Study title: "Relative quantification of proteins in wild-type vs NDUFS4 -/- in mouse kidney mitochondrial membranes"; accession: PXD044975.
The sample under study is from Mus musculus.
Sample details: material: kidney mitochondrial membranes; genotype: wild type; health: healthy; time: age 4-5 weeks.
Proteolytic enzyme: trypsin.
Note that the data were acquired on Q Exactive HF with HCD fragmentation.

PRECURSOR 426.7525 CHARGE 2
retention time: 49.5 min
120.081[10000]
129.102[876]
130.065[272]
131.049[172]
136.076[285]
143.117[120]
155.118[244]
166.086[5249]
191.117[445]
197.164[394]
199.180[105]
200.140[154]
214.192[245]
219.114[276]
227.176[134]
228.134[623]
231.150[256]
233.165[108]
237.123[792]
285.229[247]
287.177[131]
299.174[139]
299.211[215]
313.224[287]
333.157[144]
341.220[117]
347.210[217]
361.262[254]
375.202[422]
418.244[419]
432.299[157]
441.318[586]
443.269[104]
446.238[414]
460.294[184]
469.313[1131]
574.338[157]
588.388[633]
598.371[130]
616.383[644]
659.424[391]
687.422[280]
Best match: KIGGIFAF (90%)
Mods: none | Formula: C43H65N9O9 | Precursor mass error: -0.1 ppm | Explained intensity: 79% | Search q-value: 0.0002 | Source protein: Sterol carrier protein 2 (Scp2, P32020) | Measured neutral mass: 851.490 Da | Termini: one end was not made by the enzyme
Ion assignments: y1 at 166.09 | y2 at 237.12 | b3 at 299.21 | b5 at 469.31 | b6 at 616.38 | b7 at 687.42 | y2-H2O at 219.11 | b6-H2O at 598.37 | a2 at 214.19 | a5 at 441.32 | a6 at 588.39 | a7 at 659.42 | p-NH3++ at 418.24 | internal IGG at 228.13 | internal IGGI at 341.22 | internal GGIF at 375.20 | F immonium at 120.08